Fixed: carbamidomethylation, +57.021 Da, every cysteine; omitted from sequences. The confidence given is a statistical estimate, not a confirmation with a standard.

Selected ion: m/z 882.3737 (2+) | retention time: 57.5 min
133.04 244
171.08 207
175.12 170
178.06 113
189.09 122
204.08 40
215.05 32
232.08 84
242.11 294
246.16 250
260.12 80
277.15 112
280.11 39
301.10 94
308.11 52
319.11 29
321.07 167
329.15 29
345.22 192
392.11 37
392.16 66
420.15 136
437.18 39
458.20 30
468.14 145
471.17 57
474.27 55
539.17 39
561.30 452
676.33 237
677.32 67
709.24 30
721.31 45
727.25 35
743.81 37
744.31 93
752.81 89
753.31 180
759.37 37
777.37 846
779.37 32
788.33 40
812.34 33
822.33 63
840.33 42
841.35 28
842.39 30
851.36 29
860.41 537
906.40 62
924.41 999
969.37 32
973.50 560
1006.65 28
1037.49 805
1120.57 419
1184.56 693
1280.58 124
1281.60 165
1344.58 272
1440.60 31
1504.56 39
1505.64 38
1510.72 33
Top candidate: TSACCFLM(+15.99)TDSEVAR [99%]
Theoretical neutral mass: 1762.7324 Da; Explained intensity: 87%; From protein: Male fertility factor kl5 (kl-5, Q5LJN5); Position in protein: 2947-2961; Organism: Drosophila melanogaster; Stretches of unproven order: T1-S2
Fragment annotation:
133.04 244 immonium C(cam)
171.08 207 b2-H2O
175.12 170 y1
178.06 113 ?
189.09 122 b2
204.08 40 internal AC-CO
215.05 32 ?
232.08 84 internal AC
242.11 294 b3-H2O
246.16 250 y2
260.12 80 b3
277.15 112 ?
280.11 39 internal CF-CO
301.10 94 internal SAC-H2O
308.11 52 internal CF
319.11 29 internal SAC
321.07 167 internal CC
329.15 29 ?
345.22 192 y3
392.11 37 internal ACC
392.16 66 a4
420.15 136 b4
437.18 39 ?
458.20 30 ?
468.14 145 internal CCF
471.17 57 ?
474.27 55 y4
539.17 39 internal ACCF
561.30 452 y5
676.33 237 y6
677.32 67 ?
709.24 30 b6-H2O
721.31 45 ?
727.25 35 b6
743.81 37 y12-H2O 2+
744.31 93 y12-NH3 2+
752.81 89 y12 2+
753.31 180 ?
759.37 37 y7-H2O
777.37 846 y7
779.37 32 ?
788.33 40 y13 2+
812.34 33 a7
822.33 63 b7-H2O
840.33 42 b7
841.35 28 ?
842.39 30 ?
851.36 29 ?
860.41 537 y8-CH4SO
906.40 62 y8-H2O
924.41 999 y8
969.37 32 b8-H2O
973.50 560 y9-CH4SO
1006.65 28 ?
1037.49 805 y9
1120.57 419 y10-CH4SO
1184.56 693 y10
1280.58 124 ?
1281.60 165 ?
1344.58 272 y11
1440.60 31 ?
1504.56 39 ?
1505.64 38 ?
1510.72 33 ?

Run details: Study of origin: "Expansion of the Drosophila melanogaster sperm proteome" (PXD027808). Material from Drosophila melanogaster was analysed. Proteomic analysis of sperm isolated from seminal vesicles of Drosophila melanogaster males to expand the sperm proteome. Sperm came from 7-day-old virgin and mated males, about 300 males pooled per replicate, with two biological replicates per condition planned. Sperm in LDS buffer with reducing agent, 1D SDS-PAGE, in-gel trypsin digestion; nano C18 EASY-spray column, 120 min acetonitrile gradient; Q Exactive, data-dependent Top 20 MS/MS. The sample: strain: w1118; material: sperm from seminal vesicles; time: 7 days old; medium: cornmeal medium. Cleavage enzyme: trypsin. The instrument used was Q Exactive.